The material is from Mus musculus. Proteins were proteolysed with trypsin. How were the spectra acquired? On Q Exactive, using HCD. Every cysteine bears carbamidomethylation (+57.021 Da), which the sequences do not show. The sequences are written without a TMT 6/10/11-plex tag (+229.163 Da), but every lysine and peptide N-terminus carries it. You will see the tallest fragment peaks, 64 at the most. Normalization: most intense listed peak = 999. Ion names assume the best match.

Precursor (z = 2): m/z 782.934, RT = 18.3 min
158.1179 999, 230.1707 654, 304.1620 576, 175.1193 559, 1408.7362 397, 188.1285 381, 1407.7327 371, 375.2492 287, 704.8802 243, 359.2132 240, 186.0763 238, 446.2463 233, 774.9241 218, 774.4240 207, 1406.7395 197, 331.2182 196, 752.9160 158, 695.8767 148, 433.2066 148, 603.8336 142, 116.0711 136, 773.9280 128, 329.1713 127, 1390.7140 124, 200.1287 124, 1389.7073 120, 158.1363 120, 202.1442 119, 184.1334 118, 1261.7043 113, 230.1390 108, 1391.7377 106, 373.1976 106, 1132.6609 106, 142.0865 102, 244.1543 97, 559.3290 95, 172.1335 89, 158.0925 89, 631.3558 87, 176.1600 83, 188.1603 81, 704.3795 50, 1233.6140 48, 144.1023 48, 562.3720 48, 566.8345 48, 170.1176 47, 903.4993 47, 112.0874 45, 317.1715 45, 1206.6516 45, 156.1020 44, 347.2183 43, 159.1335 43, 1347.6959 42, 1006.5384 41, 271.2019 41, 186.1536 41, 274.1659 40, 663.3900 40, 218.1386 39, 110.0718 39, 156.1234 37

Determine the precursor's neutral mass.
Take the m/z, subtract 1.00728, multiply what remains by 2, and you get 1563.853 Da.

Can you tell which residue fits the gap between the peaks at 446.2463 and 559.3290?
The separation is 113.0827, consistent with leucine or isoleucine (L/I) at residue mass 113.0841.

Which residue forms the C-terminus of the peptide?
Arginine, symbol R.

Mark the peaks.
230.17 (cleaved tag), 304.16 (y2), 175.12 (y1), 359.21 (b1), 446.25 (b2), 774.92 (p-NH3++ iso1), 774.42 (p-NH3++), 331.22 (a1), 695.88 (b8++), 433.21 (y3), 603.83 (y8++), 773.93 (p-H2O++), 1261.70 (b7), 1132.66 (b6), 559.33 (b3), 158.09 (y1-NH3), 631.36 (b7++), 566.83 (b6++), 112.09 (immonium R-NH3), 1206.65 (y8), 1006.54 (y6)

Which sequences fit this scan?
ESLSKEEER (prob. 98%)

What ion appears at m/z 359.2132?
mz=359.2132; ion=b1; description=the first residue (E), charge 1+

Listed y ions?
y1, y2, y3, y6 and y8.

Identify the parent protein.
Iron-sulfur clusters transporter ABCB7, mitochondrial (Abcb7, Q61102), residues 725 to 733.

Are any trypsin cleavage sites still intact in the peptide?
1: after K5.